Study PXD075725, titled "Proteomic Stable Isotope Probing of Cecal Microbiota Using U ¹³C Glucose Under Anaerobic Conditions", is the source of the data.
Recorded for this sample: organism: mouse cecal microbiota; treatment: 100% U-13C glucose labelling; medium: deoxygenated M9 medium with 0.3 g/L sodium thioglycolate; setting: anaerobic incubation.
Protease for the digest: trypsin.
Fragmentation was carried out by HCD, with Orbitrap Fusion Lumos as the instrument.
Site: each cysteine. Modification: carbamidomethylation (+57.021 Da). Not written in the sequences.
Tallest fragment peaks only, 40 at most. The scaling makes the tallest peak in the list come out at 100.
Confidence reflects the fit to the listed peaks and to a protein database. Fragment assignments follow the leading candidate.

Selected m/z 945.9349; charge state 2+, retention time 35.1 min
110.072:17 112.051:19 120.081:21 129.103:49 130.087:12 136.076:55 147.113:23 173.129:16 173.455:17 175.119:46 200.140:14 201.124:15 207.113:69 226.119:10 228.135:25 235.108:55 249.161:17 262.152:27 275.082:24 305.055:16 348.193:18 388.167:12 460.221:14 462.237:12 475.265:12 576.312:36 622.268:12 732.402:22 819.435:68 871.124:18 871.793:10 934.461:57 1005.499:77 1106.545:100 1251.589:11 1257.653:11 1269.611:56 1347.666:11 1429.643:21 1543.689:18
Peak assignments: 175.119 is y1, 262.152 is y2, 475.265 is y4, 576.312 is y5, 732.402 is y7, 819.435 is y8, 934.461 is y9, 1005.499 is y10, 1106.545 is y11, 1269.611 is y12, 1429.643 is y13, 1543.689 is y14, 235.108 is b2, 348.193 is b3, 462.237 is b4, 622.268 is b5, 1251.589 is y12-H2O, 207.113 is a2, 173.129 is int VT-CO, 200.140 is int IN-CO, 201.124 is int VT, 228.135 is int IN, 275.082 is int NC, 388.167 is int INC, 136.076 is Y immonium
Proposed peptide: AYINCYTADSGVTNVSR
Match confidence: firm, 99%
Modifications: only the fixed ones
Monoisotopic mass: 1889.8578 Da
Precursor error: -1.3 ppm
Matched intensity: 77%
Backbone bonds with an ion: 13 of 16
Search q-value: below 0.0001
Order taken from the database: A1-Y2, G11-V12, N14-V15